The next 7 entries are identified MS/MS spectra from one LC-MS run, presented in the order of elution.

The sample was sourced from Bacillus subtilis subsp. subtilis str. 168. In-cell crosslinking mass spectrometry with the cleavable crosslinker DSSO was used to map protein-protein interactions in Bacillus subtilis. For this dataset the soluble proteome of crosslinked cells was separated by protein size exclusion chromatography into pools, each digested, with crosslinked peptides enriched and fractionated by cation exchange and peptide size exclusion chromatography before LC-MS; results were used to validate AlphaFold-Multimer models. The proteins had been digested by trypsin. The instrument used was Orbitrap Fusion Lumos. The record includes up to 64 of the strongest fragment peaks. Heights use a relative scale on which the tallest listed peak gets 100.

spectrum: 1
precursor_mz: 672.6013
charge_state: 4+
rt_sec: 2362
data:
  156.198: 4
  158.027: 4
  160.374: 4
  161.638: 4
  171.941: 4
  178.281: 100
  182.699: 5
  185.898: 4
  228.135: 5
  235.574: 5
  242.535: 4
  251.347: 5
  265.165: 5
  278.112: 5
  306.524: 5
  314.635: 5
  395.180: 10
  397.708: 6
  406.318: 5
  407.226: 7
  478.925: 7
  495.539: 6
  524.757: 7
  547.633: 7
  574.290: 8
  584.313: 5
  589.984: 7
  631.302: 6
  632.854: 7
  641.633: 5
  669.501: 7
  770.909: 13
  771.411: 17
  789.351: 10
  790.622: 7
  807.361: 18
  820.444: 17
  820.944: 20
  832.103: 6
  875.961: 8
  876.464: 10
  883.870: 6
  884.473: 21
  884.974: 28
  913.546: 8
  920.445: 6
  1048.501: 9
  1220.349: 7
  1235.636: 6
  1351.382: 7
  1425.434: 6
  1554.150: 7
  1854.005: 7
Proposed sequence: HPELENSLQVFEVDHPATQQLKK
Conf.: 90%
Other contenders: -
Matched intensity: 44%; Stretches of unproven order: H1-S7, F11-E12, V13-H15, P16-K23
Annotated peaks: y8 (913.546); y11^2+ (632.854); y13^2+ (770.909); y14^2+ (820.444); y15^2+ (884.473); y15^3+ (589.984); b7 (807.361); b8 (920.445); b9 (1048.501); b9^2+ (524.757); b10^2+ (574.290); y15-17^2+ (875.961); b7-18 (789.351); b7-18^2+ (395.180); y13^2+ iso1 (771.411); y14^2+ iso1 (820.944); y15-17^2+ iso1 (876.464); y15^2+ iso1 (884.974)

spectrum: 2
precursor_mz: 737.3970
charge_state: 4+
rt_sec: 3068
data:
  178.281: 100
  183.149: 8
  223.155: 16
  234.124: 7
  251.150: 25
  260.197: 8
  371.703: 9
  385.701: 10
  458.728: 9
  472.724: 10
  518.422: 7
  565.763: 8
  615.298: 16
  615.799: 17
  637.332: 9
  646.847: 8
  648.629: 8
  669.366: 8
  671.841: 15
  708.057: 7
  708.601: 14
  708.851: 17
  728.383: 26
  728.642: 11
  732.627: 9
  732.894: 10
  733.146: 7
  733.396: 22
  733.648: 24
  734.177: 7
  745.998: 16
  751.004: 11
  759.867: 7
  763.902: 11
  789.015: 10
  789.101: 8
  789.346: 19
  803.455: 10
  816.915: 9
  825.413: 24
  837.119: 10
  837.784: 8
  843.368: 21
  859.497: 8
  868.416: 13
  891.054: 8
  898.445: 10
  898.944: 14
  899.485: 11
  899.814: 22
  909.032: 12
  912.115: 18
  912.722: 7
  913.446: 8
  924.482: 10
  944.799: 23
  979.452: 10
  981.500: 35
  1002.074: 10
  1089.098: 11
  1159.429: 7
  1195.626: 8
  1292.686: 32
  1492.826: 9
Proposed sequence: HISTPPHC[+71.0371]WVILAKPTIGVSTAEVYR
Conf.: 90%
Other contenders: -
Annotated peaks: y5 (637.332); y7 (825.413); y8 (924.482); y9 (981.500); y11 (1195.626); y12 (1292.686); y12^2+ (646.847); y16^2+ (859.497); y17^2+ (909.032); y18^2+ (1002.074); y19^2+ (1089.098); y24^3+ (899.485); b2 (251.150); b7^2+ (385.701); b8^2+ (472.724); b9^2+ (565.763); b10^2+ (615.298); b11^2+ (671.841); b12^2+ (728.383); b13^2+ (763.902); b19^3+ (708.057); a2 (223.155); p-18^4+ (732.894); p-17^4+ (733.146); b10^2+ iso1 (615.799); p-17^4+ iso1 (733.396); p-17^4+ iso2 (733.648); y24^3+ iso1 (899.814)

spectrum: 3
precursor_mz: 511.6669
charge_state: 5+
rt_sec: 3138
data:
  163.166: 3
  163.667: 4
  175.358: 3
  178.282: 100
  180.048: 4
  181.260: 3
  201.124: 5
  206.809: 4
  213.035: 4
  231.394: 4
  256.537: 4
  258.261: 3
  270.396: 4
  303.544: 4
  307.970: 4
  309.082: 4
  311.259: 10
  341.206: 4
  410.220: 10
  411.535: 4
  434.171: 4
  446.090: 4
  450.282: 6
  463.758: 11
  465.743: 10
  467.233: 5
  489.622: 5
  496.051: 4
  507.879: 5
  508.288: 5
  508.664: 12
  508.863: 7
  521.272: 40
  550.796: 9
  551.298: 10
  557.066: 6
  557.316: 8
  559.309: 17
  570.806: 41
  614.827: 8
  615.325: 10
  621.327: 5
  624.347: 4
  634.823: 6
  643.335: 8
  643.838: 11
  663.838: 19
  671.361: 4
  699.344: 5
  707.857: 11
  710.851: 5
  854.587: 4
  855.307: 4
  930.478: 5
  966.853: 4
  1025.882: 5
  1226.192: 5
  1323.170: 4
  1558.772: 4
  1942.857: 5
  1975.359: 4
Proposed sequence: VTVHQHLDIGQGEVDFDTIFRK
Conf.: 90%
Other contenders: -
Matched intensity: 42%; Stretches of unproven order: V1-T2, V3-D8, I9-G10, F16-I19, F20-K22
Annotated peaks: y3 (450.282); y7^2+ (463.758); y8^2+ (521.272); y9^2+ (570.806); y11^2+ (663.838); b2 (201.124); b8 (930.478); b8^2+ (465.743); b10^2+ (550.796); b11^2+ (614.827); b11^3+ (410.220); b12^2+ (643.335); b13^2+ (707.857); b12-17^2+ (634.823); b13-17^2+ (699.344); b10^2+ iso1 (551.298); b11^2+ iso1 (615.325); b12^2+ iso1 (643.838)

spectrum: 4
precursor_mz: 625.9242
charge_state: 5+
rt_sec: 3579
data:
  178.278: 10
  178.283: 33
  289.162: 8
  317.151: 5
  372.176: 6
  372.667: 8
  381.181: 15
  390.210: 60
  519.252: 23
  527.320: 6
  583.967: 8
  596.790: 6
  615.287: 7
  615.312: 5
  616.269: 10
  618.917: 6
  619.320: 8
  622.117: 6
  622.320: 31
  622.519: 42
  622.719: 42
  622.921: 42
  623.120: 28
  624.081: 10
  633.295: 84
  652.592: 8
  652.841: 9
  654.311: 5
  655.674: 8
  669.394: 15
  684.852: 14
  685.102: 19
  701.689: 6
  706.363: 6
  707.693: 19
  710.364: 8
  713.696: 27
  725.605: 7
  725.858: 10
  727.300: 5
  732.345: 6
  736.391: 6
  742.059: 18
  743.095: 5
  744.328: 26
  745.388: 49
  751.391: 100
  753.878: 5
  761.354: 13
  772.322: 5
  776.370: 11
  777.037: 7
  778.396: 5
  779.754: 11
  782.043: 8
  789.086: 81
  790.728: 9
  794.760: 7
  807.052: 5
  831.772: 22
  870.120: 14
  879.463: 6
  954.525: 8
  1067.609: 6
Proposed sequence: KGLDIAALGDIKPSDFDAHSSLIQNETNR
Conf.: 90%
Other contenders: -
Matched intensity: 66%; Stretches of unproven order: K1-I5, G9-D10, K12-H19, N28-R29
Annotated peaks: y2 (289.162); y3 (390.210); y4 (519.252); y5 (633.295); y5^2+ (317.151); y6 (761.354); y6^2+ (381.181); y21^3+ (782.043); b5 (527.320); b7 (669.394); b10 (954.525); b11 (1067.609); b19^3+ (655.674); b21^3+ (713.696); b22^3+ (751.391); b23^3+ (789.086); b24^3+ (831.772); y5-18 (615.287); y5-17 (616.269); y6-17 (744.328); y6-18^2+ (372.176); y6-17^2+ (372.667); p-18^5+ (622.320); p-17^5+ (622.519); p-17^5+ iso1 (622.719); p-17^5+ iso2 (622.921); p-17^5+ iso3 (623.120)

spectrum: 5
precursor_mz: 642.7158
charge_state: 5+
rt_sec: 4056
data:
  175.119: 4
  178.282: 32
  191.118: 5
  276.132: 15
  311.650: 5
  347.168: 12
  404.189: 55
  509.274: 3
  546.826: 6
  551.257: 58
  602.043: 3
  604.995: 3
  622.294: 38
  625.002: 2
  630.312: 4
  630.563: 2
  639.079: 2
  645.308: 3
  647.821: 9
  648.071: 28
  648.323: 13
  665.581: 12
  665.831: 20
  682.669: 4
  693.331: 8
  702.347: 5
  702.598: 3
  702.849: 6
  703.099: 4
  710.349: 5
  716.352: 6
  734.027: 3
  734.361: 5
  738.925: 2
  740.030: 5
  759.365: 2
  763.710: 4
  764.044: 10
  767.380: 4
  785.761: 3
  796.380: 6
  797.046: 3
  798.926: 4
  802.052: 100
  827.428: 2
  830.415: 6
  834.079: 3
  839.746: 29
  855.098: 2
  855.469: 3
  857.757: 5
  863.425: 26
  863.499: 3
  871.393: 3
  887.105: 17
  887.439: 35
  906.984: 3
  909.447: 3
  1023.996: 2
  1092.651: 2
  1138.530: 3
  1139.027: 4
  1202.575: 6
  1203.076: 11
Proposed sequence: KLDAELTSFREQDFHDLTAADLAAFGGDR
Conf.: 90%
Other contenders: -
Matched intensity: 65%; Stretches of unproven order: K1-D13, F14-H15, D16-L17, G27-D28
Annotated peaks: y1 (175.119); y3 (347.168); y4 (404.189); y5 (551.257); y5^2+ (276.132); y6 (622.294); y6^2+ (311.650); y7 (693.331); b13^2+ (767.380); b15^2+ (909.447); b17^3+ (682.669); b18^3+ (716.352); b19^3+ (740.030); b20^3+ (763.710); b21^2+ (1202.575); b21^3+ (802.052); b22^3+ (839.746); b23^3+ (863.425); b24^3+ (887.105); b20^3+ iso1 (764.044); b24^3+ iso1 (887.439); b21^2+ iso1 (1203.076)

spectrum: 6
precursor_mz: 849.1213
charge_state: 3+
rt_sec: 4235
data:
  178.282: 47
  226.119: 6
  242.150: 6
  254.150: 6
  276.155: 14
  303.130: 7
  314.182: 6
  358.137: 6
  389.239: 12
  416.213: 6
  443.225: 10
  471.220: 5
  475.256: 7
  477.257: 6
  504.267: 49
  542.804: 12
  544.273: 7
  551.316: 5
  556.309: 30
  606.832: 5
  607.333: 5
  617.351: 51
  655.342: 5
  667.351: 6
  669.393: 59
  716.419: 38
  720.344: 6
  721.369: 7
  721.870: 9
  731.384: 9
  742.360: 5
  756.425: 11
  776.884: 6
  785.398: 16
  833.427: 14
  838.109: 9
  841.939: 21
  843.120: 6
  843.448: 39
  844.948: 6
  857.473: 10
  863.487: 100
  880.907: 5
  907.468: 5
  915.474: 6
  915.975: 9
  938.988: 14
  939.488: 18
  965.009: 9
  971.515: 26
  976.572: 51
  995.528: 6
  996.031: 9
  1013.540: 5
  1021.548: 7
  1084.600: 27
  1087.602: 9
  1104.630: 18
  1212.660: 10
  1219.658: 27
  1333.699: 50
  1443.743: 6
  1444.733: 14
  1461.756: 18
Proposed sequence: NKAEIISTNLQNDQLFVIDLEK
Conf.: 99%
Other contenders: -
Matched intensity: 90%; Stretches of unproven order: N1-A3, E21-K22
Annotated peaks: y2 (276.155); y3 (389.239); y4 (504.267); y5 (617.351); y6 (716.419); y7 (863.487); y8 (976.572); y9 (1104.630); y10 (1219.658); y11 (1333.699); y11^2+ (667.351); y12 (1461.756); y12^2+ (731.384); y14^2+ (844.948); y16^2+ (938.988); y17^2+ (995.528); b3 (314.182); b4 (443.225); b5 (556.309); b6 (669.393); b7 (756.425); b8 (857.473); b9 (971.515); b10 (1084.600); b10^2+ (542.804); b11 (1212.660); b11^2+ (606.832); b13^2+ (721.369); b14^2+ (785.398); b15^2+ (841.939); b16^2+ (915.474); b17^2+ (965.009); b18^2+ (1021.548); y9-17 (1087.602); y12-18 (1443.743); y12-17 (1444.733); b2-17 (226.119); b9-18^2+ (477.257); b12-17^2+ (655.342); b14-17^2+ (776.884); b15-17^2+ (833.427); p-18^3+ (843.120); p-17^3+ (843.448); int LQ (242.150); int STN (303.130); int QND (358.137); int ISTN (416.213); int LQND (471.220); int FVID (475.256); b11^2+ iso1 (607.333); b13^2+ iso1 (721.870); b16^2+ iso1 (915.975); y16^2+ iso1 (939.488); y17^2+ iso1 (996.031)

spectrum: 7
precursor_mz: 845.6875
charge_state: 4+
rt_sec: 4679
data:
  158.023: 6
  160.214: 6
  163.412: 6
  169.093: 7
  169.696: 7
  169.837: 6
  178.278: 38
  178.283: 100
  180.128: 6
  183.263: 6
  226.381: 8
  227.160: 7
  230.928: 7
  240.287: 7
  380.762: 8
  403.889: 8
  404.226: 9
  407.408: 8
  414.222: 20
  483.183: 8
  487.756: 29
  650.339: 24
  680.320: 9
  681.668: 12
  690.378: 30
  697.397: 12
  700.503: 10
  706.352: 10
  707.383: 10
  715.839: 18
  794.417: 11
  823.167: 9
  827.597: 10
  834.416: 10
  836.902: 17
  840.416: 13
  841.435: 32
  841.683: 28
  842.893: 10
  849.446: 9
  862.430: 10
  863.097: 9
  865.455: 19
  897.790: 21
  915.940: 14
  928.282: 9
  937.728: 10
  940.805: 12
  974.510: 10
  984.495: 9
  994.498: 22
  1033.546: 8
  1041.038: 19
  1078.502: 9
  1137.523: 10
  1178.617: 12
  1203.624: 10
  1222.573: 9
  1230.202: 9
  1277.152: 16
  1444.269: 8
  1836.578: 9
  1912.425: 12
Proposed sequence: RLNLAEVTLTLDNDDHFLPIDFHEVSVTR
Conf.: 90%
Other contenders: -
Matched intensity: 29%; Stretches of unproven order: R1-E6, V7-L11, D12-F17, P19-D21, E24-R29
Annotated peaks: y6 (690.378); y7^2+ (414.222); y8 (974.510); y8^2+ (487.756); y11^2+ (650.339); y18^2+ (1078.502); b6 (697.397); b17^2+ (984.495); b18^2+ (1041.038); b21^2+ (1203.624); b22^2+ (1277.152); p-17^4+ (841.435); p-17^4+ iso1 (841.683)